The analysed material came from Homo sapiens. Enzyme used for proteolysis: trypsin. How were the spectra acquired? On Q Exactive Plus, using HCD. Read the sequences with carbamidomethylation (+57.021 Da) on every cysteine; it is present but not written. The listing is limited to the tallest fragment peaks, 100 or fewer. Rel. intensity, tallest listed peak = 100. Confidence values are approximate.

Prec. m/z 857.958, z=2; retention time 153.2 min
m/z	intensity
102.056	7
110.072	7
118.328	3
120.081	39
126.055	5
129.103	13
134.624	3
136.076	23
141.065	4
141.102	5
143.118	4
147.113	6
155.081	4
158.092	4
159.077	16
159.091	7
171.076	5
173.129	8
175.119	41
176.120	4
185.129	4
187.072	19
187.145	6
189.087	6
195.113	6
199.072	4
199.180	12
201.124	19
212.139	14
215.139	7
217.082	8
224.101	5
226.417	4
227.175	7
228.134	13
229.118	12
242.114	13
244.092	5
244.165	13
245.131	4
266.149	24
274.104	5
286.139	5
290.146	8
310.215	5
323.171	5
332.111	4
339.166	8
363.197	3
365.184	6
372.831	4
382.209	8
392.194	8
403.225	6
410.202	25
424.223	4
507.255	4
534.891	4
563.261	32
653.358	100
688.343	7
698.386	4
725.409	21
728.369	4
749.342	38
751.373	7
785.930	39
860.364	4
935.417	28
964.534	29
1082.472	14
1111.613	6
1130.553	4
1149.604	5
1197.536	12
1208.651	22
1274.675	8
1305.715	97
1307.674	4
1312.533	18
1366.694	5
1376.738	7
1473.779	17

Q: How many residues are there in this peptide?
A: A total of 17 residues.

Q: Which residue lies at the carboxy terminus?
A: The residue is arginine (R).

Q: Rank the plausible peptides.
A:
1) SGPPAPPFPAAPGPWLR (confidence 99%)

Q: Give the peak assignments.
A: 653.358 = y12++ | 1305.715 = y12 | 175.119 = y1 | 120.081 = imm. F | 785.930 = y15++ | 964.534 = y9 | 410.202 = b5 | 266.149 = int PPA | 1208.651 = y11 | 725.409 = y6 | 1473.779 = y14 | 242.114 = b3 | 382.209 = a5 | 339.166 = b4 | 392.194 = b5-H2O | 1376.738 = y13 | 159.091 = imm. W | 751.373 = b8 | 195.113 = int PP | 1111.613 = y10 | 323.171 = int GPPA | 224.101 = b3-H2O | 507.255 = b6 | 158.092 = y1-NH3 | 155.081 = int GP

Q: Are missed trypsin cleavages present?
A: There are none.